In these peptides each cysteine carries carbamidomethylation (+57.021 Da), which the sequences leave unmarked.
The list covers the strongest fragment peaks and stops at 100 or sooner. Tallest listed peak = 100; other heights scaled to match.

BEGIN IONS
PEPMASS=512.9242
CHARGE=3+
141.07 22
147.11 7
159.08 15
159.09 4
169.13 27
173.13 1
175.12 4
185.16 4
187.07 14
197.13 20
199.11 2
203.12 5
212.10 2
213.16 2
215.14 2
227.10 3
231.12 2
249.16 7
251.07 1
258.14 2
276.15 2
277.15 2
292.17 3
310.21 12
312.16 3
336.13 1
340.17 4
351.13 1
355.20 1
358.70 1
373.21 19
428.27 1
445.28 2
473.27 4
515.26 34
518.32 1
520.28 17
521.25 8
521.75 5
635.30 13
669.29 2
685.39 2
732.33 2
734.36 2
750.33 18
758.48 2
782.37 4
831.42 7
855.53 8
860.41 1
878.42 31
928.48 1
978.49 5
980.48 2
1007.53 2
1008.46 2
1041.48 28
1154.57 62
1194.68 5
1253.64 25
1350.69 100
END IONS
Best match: ADPVLYKDDFPEK 0.99
Modified residues: none | Monoisotopic mass: 1535.7508 Da | Precursor mass error: -0.0 ppm | Intensity explained: 76% | Backbone bonds with an ion: 11 of 12 | Source protein: Exostosin-2 (EXT2, Q93063) | Position in protein: 696-708 | Stretches of unproven order: A1-D2
Fragment matches: {"147.11": "y1", "159.08": "a2", "169.13": "internal PV-CO", "185.16": "internal VL-CO", "187.07": "b2", "197.13": "internal PV", "199.11": "internal PE-CO", "213.16": "internal VL", "227.10": "internal PE", "249.16": "internal LY-CO", "258.14": "y2-H2O", "276.15": "y2", "277.15": "internal LY", "292.17": "internal YK", "310.21": "internal PVL", "312.16": "internal DPV", "355.20": "y3-H2O", "373.21": "y3", "473.27": "internal PVLY", "520.28": "y4", "521.25": "y8²⁺", "635.30": "y5", "750.33": "y6", "860.41": "y7-H2O", "878.42": "y7", "1041.48": "y8", "1154.57": "y9", "1253.64": "y10", "1350.69": "y11"}

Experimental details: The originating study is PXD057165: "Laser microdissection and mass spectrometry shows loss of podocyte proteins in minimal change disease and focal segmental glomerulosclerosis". Sample: Homo sapiens. The sample: material: kidney glomeruli (laser-microdissected, FFPE biopsy); clinical group: membranous nephropathy. The digest was prepared with trypsin. Instrument for these spectra: Q Exactive.